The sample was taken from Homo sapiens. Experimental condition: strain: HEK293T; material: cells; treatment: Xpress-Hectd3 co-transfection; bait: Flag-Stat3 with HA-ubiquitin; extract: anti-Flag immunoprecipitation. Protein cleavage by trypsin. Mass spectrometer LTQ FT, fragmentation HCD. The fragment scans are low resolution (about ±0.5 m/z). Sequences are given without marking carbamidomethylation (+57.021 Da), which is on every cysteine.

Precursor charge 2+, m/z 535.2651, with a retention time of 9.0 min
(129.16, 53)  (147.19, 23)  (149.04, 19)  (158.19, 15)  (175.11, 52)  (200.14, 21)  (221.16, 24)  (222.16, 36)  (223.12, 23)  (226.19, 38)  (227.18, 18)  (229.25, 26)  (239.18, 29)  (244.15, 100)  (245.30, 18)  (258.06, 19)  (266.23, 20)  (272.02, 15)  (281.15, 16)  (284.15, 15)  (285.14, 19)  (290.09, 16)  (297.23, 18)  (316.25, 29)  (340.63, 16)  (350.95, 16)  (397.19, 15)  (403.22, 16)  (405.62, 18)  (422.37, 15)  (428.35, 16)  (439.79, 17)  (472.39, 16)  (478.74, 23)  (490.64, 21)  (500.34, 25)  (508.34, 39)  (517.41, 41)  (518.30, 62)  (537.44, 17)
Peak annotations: 147.19 (y1 +K), 129.16 (y1-H2O), 284.15 (b3-NH3), 397.19 (b4-H2O), 226.19 (y2-H2O or b2-H2O), 244.15 (b2 or y2)
Best match: ENGNNSPLPK - toss-up
Neutral mass: 1068.516 Da